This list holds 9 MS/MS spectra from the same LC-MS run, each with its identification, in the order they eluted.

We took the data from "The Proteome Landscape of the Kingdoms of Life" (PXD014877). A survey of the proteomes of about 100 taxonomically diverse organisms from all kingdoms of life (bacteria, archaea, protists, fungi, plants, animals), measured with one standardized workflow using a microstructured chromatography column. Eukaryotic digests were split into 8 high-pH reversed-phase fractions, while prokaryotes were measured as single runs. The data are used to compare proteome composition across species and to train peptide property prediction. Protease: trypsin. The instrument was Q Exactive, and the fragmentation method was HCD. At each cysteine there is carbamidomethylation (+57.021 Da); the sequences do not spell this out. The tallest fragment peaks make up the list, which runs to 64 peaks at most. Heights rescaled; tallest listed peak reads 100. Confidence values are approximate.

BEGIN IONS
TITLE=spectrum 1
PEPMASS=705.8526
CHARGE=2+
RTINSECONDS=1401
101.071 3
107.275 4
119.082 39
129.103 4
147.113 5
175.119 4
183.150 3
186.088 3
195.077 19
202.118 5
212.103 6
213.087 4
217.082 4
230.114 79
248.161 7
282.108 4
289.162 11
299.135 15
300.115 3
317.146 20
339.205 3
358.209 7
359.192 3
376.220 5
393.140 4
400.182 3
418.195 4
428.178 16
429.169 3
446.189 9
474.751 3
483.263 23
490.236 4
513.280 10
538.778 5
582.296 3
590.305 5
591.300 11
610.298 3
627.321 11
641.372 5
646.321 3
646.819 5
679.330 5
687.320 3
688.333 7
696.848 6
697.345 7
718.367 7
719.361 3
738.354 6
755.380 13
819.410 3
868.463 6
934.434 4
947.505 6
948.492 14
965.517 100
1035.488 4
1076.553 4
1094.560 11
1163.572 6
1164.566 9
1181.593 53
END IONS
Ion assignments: Imm-Q = 101.071; y1-H2O = 129.103; y1 = 147.113; a2 = 202.118; b2-H2O = 212.103; b2-NH3 = 213.087; int(SE) = 217.082; b2 = 230.114; y2 = 248.161; b3-H2O = 299.135; b3 = 317.146; int(PIQ) = 339.205; y3-H2O = 358.209; y3-NH3 = 359.192; y3 = 376.220; a4 = 418.195; b4-H2O = 428.178; b4 = 446.189; y8-NH3++ = 474.751; y8++ = 483.263; y4 = 513.280; y9-H2O++ = 538.778; y10-H2O++ = 582.296; int(PIQNH) = 590.305; y10++ = 591.300; y5-NH3 = 610.298; y5 = 627.321; y11-H2O++ = 646.321; y11-NH3++ = 646.819; prec-H2O++ = 696.848; prec-NH3++ = 697.345; int(PIQNHQ) = 718.367; y6-NH3 = 738.354; y6 = 755.380; y7 = 868.463; y8-H2O = 947.505; y8-NH3 = 948.492; y8 = 965.517; b9 = 1035.488; y9-H2O = 1076.553; y9 = 1094.560; y10-H2O = 1163.572; y10-NH3 = 1164.566; y10 = 1181.593
Putative peptide: TQSEPIQNHQTK
Assignment confidence: almost certain, 99%
Could also be: none
Calculated monoisotopic mass: 1409.6899 Da | Matched intensity: 80% | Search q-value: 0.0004

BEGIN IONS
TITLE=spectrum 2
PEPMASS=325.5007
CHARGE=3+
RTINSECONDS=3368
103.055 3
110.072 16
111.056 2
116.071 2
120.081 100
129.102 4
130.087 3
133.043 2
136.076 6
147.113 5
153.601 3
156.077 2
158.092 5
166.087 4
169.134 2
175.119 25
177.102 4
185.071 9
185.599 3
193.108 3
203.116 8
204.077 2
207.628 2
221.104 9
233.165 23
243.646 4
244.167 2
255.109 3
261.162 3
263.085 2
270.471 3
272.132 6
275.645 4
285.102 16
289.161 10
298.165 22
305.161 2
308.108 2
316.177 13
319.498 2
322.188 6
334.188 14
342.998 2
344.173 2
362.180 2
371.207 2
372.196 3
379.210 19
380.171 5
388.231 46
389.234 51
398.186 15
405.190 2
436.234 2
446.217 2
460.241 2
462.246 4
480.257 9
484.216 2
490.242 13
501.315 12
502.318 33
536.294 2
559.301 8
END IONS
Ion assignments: Imm-H = 110.072; Imm-F = 120.081; y1-NH3 = 158.092; y1 = 175.119; y5+++ = 193.108; b2-CH4SO = 221.104; b2 = 285.102; y5++ = 289.161; y2-NH3 = 305.161; prec-H2O+++ = 319.498; y2 = 322.188; b3-CH4SO = 334.188; y3-NH3 = 362.180; y3 = 379.210; b3 = 398.186; y4-H2O = 462.246; y4 = 480.257; y5-H2O = 559.301
Putative peptide: HM(ox)LPTGFR
Assignment confidence: almost certain, 99%
Could also be: none
Calculated monoisotopic mass: 973.4804 Da | Matched intensity: 44% | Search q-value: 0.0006

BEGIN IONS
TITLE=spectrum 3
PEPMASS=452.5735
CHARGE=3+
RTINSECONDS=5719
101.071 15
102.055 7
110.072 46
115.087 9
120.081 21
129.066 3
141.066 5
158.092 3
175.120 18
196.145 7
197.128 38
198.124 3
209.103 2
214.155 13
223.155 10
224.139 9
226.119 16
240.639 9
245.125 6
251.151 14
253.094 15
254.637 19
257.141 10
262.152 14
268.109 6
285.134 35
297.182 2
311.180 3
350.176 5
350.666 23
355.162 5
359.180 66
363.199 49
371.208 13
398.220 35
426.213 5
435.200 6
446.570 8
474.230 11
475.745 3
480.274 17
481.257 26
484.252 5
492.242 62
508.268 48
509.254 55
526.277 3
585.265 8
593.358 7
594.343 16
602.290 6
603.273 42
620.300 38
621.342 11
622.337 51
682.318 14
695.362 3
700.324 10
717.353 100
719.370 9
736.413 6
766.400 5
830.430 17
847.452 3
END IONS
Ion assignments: a1 = 101.071; Imm-E = 102.055; Imm-H = 110.072; Imm-F = 120.081; y1-NH3 = 158.092; y1 = 175.120; int(PQ-CO) = 198.124; a2 = 214.155; int(HL-CO) = 223.155; b2-H2O = 224.139; int(PQ) = 226.119; y2-NH3 = 245.125; int(HL) = 251.151; b4-H2O++ = 254.637; int(FH-CO) = 257.141; y2 = 262.152; int(FH) = 285.134; b5-H2O++ = 311.180; y6-H2O++ = 350.176; y6-NH3++ = 350.666; int(PQE) = 355.162; y6++ = 359.180; y3 = 363.199; b3-H2O = 371.208; int(LFH) = 398.220; prec-H2O+++ = 446.570; y4-H2O = 474.230; y8++ = 484.252; y4 = 492.242; b4-H2O = 508.268; b4-NH3 = 509.254; b4 = 526.277; y5-H2O = 602.290; y5-NH3 = 603.273; y5 = 620.300; b5-NH3 = 622.337; y6-NH3 = 700.324; y6 = 717.353; b6 = 736.413; y7 = 830.430; b7-NH3 = 847.452
Putative peptide: QLFHLPQETSR
Assignment confidence: almost certain, 99%
Could also be: none
Calculated monoisotopic mass: 1354.6993 Da | Matched intensity: 80% | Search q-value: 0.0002

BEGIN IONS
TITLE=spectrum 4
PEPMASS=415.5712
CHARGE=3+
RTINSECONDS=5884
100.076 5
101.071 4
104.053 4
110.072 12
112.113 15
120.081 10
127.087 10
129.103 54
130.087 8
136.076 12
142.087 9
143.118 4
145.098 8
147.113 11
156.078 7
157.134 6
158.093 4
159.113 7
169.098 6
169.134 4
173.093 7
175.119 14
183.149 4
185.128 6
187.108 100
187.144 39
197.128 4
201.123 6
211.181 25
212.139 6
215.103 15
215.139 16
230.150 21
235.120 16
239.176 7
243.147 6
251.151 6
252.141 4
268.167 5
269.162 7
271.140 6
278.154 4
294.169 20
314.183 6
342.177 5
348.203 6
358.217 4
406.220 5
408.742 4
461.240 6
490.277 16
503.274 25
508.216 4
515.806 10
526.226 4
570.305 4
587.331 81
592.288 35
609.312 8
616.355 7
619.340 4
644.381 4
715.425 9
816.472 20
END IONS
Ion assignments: Imm-F = 120.081; y1-NH3 = 158.093; y1 = 175.119; a2 = 187.108; b2 = 215.103; y5++ = 294.169; y6++ = 358.217; y7++ = 408.742; y4 = 490.277; y9++ = 515.806; y5-NH3 = 570.305; y5 = 587.331; y6 = 715.425; y7 = 816.472
Putative peptide: DVTLTKPPFAR
Assignment confidence: almost certain, 99%
Could also be: none
Calculated monoisotopic mass: 1243.6925 Da | Matched intensity: 38% | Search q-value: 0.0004

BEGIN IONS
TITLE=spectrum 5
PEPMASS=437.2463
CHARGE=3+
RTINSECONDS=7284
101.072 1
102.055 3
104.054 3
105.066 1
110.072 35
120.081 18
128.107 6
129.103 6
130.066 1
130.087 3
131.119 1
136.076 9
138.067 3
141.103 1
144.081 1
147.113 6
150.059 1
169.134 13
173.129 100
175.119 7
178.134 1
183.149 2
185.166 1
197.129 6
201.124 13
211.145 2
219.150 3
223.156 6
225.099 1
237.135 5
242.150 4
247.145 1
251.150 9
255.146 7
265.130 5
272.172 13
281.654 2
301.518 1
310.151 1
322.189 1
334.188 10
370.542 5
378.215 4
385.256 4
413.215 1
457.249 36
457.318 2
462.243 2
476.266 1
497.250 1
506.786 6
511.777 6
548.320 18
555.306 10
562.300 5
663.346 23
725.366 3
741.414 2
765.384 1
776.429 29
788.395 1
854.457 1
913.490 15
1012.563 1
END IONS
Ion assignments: Imm-H = 110.072; Imm-Y = 136.076; int(PV-CO) = 169.134; a2 = 173.129; y1 = 175.119; int(IP-CO) = 183.149; int(PV) = 197.129; b2 = 201.124; int(IP) = 211.145; int(HL-CO) = 223.156; int(VH) = 237.135; int(HL) = 251.150; y2-NH3 = 255.146; y2 = 272.172; int(PVH) = 334.188; y9+++ = 370.542; y3 = 385.256; y7++ = 457.249; y8++ = 506.786; y4 = 548.320; y9++ = 555.306; int(PVHLD) = 562.300; y5 = 663.346; int(PVHLDY) = 725.366; y6 = 776.429; y7 = 913.490; y8 = 1012.563
Putative peptide: SIPVHLDYLPR
Assignment confidence: almost certain, 99%
Could also be: none
Calculated monoisotopic mass: 1308.7190 Da | Matched intensity: 79% | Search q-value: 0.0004

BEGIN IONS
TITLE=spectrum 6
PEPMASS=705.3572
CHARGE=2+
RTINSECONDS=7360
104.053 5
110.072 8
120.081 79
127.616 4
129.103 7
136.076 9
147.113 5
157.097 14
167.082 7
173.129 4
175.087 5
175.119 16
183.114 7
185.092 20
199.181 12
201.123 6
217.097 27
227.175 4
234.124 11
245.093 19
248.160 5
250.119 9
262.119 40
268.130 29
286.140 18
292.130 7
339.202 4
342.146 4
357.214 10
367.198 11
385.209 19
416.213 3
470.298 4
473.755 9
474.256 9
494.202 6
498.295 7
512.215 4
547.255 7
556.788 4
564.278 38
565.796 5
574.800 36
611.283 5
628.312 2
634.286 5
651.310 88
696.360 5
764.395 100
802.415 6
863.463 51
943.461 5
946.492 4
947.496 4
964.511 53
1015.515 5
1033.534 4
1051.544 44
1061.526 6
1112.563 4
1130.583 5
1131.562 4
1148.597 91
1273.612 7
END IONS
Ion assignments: Imm-F = 120.081; Imm-Y = 136.076; int(PS-CO) = 157.097; int(PS-H2O) = 167.082; int(TV-CO) = 173.129; y1 = 175.119; int(TV-H2O) = 183.114; int(PS) = 185.092; int(TV) = 201.123; a2 = 234.124; b2-NH3 = 245.093; b2 = 262.119; int(PST-H2O) = 268.130; int(PST) = 286.140; b3-NH3 = 342.146; int(PSTV) = 385.209; y8-H2O++ = 473.755; y8-H2O++ iso1 = 474.256; int(PSTVL) = 498.295; b5 = 547.255; y4 = 564.278; y10-H2O++ = 565.796; y10++ = 574.800; b6-H2O = 628.312; y5-NH3 = 634.286; y5 = 651.310; y6 = 764.395; y7 = 863.463; y8-H2O = 946.492; y8-H2O iso1 = 947.496; y8 = 964.511; y9-H2O = 1033.534; y9 = 1051.544; y10-H2O = 1130.583; y10-NH3 = 1131.562; y10 = 1148.597
Putative peptide: FNPSTVLSPYER
Assignment confidence: almost certain, 99%
Could also be: none
Calculated monoisotopic mass: 1408.6987 Da | Matched intensity: 82% | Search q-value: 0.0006

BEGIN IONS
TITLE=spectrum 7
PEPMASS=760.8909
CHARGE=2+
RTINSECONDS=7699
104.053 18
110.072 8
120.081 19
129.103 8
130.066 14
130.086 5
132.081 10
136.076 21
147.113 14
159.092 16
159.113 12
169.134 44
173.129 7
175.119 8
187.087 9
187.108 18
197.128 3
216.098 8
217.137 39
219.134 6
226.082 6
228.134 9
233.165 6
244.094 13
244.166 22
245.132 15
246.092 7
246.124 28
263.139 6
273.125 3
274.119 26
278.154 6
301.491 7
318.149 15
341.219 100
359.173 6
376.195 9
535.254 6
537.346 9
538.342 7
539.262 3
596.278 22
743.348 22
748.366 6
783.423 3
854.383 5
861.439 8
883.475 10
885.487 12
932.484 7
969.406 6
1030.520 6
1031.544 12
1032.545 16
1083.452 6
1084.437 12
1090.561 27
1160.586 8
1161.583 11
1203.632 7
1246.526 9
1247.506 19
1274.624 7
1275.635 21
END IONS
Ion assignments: Imm-M = 104.053; y1-H2O = 129.103; y1-NH3 = 130.086; y1 = 147.113; a2 = 159.113; b2 = 187.108; y2 = 278.154; b3 = 318.149; y4 = 535.254; y6 = 748.366; y8 = 932.484; y10 = 1090.561; y11 = 1203.632
Putative peptide: SVMIGTALNVQEMK
Assignment confidence: almost certain, 99%
Could also be: none
Calculated monoisotopic mass: 1519.7738 Da | Matched intensity: 17% | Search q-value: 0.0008

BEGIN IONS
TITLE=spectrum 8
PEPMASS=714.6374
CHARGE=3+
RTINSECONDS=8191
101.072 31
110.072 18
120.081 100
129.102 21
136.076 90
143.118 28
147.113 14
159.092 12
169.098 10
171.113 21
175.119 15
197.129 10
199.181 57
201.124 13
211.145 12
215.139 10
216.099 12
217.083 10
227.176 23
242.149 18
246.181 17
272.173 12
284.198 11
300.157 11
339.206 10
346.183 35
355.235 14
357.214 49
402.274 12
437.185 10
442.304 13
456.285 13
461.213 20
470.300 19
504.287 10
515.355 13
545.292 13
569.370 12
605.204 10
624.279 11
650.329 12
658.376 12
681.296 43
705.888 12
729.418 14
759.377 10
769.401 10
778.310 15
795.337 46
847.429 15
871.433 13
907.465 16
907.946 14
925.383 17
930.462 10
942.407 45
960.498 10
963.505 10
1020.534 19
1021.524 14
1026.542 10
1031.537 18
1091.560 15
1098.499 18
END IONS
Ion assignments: Imm-F = 120.081; Imm-Y = 136.076; y1 = 175.119; b2 = 217.083; y3 = 346.183; int(CYL) = 437.185; y4 = 461.213; b5 = 605.204; y5 = 624.279; y6 = 681.296; y7-NH3 = 778.310; y7 = 795.337; y8-NH3 = 925.383; y8 = 942.407; y10 = 1098.499
Putative peptide: SENNCYLYGVFNGYDGNR
Assignment confidence: almost certain, 99%
Could also be: none
Calculated monoisotopic mass: 2140.8909 Da | Matched intensity: 39% | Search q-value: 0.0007

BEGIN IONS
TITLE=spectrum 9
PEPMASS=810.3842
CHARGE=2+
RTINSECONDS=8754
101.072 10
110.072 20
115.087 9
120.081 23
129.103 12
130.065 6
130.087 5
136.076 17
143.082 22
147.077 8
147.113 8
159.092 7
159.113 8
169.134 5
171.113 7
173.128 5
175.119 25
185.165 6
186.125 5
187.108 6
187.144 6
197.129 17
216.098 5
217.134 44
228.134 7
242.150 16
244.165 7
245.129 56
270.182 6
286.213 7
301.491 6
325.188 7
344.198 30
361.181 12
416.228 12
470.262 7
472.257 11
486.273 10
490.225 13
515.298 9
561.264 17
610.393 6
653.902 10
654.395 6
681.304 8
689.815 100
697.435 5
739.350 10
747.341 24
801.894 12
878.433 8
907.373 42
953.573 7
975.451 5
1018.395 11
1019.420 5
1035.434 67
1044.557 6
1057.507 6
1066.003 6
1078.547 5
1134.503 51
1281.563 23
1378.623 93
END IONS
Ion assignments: Imm-Q = 101.072; a2 = 115.087; Imm-F = 120.081; b2 = 143.082; Imm-W = 159.092; int(VP-CO) = 169.134; int(AV) = 171.113; y1 = 175.119; int(VP) = 197.129; int(PF-CO) = 217.134; int(VQ) = 228.134; b3 = 242.150; int(PF) = 245.129; int(VPF) = 344.198; y3 = 361.181; int(PFVQ) = 472.257; b5 = 486.273; y4 = 490.225; y5 = 561.264; y11-NH3++ = 681.304; y11++ = 689.815; y12++ = 739.350; y6 = 747.341; y7 = 907.373; y8 = 1035.434; y9 = 1134.503; y10 = 1281.563; y11 = 1378.623
Putative peptide: AAVPFVQCWAEADR
Assignment confidence: almost certain, 99%
Could also be: none
Calculated monoisotopic mass: 1618.7562 Da | Matched intensity: 73% | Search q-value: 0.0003